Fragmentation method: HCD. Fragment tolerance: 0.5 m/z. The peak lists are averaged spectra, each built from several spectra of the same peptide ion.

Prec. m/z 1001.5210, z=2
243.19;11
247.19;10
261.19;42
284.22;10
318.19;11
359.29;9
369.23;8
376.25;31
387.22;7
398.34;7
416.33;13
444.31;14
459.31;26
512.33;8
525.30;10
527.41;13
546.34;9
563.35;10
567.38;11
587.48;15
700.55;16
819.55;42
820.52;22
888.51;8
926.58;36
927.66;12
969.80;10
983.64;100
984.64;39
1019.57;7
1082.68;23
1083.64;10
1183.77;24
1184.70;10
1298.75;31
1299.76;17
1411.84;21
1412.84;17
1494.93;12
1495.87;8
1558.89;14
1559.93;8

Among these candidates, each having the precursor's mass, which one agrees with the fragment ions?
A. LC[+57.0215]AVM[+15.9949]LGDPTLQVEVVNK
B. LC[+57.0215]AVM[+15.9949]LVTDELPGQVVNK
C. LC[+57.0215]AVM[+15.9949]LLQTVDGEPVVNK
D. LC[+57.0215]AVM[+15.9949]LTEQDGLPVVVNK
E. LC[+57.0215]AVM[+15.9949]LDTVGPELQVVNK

Answer E: LC[+57.0215]AVM[+15.9949]LDTVGPELQVVNK. In terms of matched b and y ions, the counts are 7 for A, 9 for B, 6 for C, 6 for D and 14 for E.

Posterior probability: 99%
Fragment matches:
- y(2)-H2O, 243.19
- y(2), 261.19
- a(4), 416.33
- b(4), 444.31
- y(4), 459.31
- a(5), 563.35
- y(5), 587.48
- y(6), 700.55
- b(7), 819.55
- b(7) isotope, 820.52
- y(8), 926.58
- y(8) isotope, 927.66
- y(9), 983.64
- y(9) isotope, 984.64
- b(9), 1019.57
- y(10), 1082.68
- y(10) isotope, 1083.64
- y(11), 1183.77
- y(11) isotope, 1184.70
- y(12), 1298.75
- y(12) isotope, 1299.76
- y(13), 1411.84
- y(13) isotope, 1412.84
- y(14), 1558.89
- y(14) isotope, 1559.93